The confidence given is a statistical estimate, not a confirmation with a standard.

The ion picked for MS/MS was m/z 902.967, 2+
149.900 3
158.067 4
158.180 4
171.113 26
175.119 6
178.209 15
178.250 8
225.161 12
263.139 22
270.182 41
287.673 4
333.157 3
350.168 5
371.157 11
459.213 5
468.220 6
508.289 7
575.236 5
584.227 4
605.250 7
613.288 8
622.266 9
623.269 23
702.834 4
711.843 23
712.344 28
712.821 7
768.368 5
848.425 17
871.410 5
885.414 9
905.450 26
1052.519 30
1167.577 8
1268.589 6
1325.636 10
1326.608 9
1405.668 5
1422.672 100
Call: VAVLPGTDFGPGGEGYLR
Assignment confidence: 99%
Elemental formula: C82H125N21O25 | Theoretical neutral mass: 1803.9155 Da | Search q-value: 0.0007 | Neutral mass: 1803.919 Da | Order taken from the database: V1-A2, T7-D8, P11-E14, G15-L17
Peaks accounted for: {"171.113": "b2", "175.119": "y1", "270.182": "b3", "371.157": "int(PGTD)", "508.289": "y4", "702.834": "y14-18(2+)", "711.843": "y14(2+)", "712.344": "y14(2+)+i", "768.368": "y15(2+)", "848.425": "y8", "905.450": "y9", "1052.519": "y10", "1268.589": "y12", "1325.636": "y13", "1422.672": "y14"}

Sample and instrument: The biological source of the sample is Pyropia haitanensis. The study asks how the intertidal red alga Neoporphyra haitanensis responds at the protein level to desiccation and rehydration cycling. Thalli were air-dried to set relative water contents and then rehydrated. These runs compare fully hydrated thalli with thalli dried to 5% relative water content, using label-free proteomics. Recorded for this sample: material: thalli; treatment: desiccation to 5% relative water content. The protein sample was treated with trypsin for digestion. Fragment spectra were generated by HCD and measured on Orbitrap Fusion Lumos.